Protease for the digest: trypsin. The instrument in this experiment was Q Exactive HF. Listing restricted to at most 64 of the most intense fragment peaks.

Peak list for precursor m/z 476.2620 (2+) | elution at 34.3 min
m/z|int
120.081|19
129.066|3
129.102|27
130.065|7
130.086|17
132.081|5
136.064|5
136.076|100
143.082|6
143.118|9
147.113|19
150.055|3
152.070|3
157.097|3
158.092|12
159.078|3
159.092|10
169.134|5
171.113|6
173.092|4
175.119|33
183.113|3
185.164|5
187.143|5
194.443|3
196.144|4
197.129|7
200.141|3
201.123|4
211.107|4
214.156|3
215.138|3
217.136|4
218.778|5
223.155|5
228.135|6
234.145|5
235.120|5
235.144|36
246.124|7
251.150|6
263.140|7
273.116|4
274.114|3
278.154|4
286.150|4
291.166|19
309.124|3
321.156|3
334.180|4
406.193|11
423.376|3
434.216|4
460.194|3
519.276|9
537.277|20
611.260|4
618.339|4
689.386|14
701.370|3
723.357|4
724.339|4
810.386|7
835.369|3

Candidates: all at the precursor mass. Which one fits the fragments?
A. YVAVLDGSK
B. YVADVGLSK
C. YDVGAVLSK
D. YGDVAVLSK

A.

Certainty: 99%
Peak annotations: Y immonium = 136.076; a2 = 235.144; y1-H2O = 129.102; y1 = 147.113; y3 = 291.166; y1-NH3 = 130.086; y7 = 689.386; y4 = 406.193; int(VA-CO) = 143.118; y5 = 519.276; b2 = 263.140; int(VA) = 171.113; y2 = 234.145; y6 = 618.339; b3 = 334.180